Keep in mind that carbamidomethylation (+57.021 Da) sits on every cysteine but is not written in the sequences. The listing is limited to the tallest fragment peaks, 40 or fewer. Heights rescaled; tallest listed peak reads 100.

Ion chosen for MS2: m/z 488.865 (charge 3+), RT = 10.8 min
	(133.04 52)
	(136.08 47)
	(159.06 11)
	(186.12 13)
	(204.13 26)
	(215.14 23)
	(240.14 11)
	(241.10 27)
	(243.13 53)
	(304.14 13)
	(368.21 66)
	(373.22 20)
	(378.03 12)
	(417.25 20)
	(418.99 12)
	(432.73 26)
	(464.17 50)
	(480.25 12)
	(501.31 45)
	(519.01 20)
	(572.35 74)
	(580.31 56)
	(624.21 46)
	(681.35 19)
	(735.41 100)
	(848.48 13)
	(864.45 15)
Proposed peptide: RM[Oxidation]CCCTYNVGK [99%]
Modifications: oxidation on M2; Bonds covered: 7 of 10; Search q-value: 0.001; Protein match: Fibrillin-2 (FBN2, P35556); Location: 1760-1770; Species: Homo sapiens; Observed mass: 1463.573 Da
Annotation:
imm(C(cam)): 133.04
imm(Y): 136.08
y2-H2O: 186.12
y2: 204.13
b2-CH4SO: 240.14
b2: 304.14
y4: 417.25
b3: 464.17
y5: 580.31
b4: 624.21
y6: 681.35
Further peaks fit a co-eluting peptide: IEYAKPTR [z=2] - b2 243.13, y3 373.22, y4 501.31, y5 572.35, y6 735.41, y7 864.45

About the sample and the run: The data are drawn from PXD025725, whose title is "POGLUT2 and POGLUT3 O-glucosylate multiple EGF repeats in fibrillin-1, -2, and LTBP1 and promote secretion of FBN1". Derived from Homo sapiens. Sample details: strain: HEK293T; material: recombinant protein purified from conditioned medium; genotype: wild type; protein: FBN2 C-terminal fragment. Peptides were generated by digestion with trypsin. Note that the data were acquired on Q Exactive with HCD fragmentation.